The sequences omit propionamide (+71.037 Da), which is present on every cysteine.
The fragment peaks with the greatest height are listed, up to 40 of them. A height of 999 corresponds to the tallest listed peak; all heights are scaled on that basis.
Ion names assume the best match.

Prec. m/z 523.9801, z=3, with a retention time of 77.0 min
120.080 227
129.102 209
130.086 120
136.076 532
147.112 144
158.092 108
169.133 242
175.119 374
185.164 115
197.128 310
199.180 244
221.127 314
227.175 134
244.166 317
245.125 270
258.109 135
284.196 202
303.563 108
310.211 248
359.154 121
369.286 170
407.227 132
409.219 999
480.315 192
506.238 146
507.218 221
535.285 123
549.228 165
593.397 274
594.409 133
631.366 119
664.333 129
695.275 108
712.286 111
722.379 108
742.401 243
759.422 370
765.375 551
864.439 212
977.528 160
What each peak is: 147.11 = y1; 244.17 = y2; 407.23 = y3; 535.29 = y4; 664.33 = y5; 765.38 = y6; 864.44 = y7; 977.53 = y8; 227.18 = b2; 284.20 = b3; 593.40 = b6; 129.10 = y1-H2O; 130.09 = y1-NH3; 199.18 = a2; 310.21 = int IPV; 359.15 = int TEQ; 136.08 = imm(Y)
Match: ILGIPVIVTEQYPK
Confidence: secure, 99%
Mass error: +0.4 ppm | Intensity explained: 42% | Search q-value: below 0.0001 | Source protein: Isochorismatase domain-containing protein 1 (ISOC1, A6QLY4) | Position in protein: 149-162 | Observed mass: 1568.918 Da | Stretches of unproven order: I4-V6

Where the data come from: Organism(s): Bos taurus. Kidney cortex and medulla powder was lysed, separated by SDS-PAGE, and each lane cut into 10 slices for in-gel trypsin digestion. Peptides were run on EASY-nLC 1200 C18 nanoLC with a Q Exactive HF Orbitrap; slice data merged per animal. Digestion enzyme: trypsin. Tandem mass spectra were obtained on Q Exactive HF.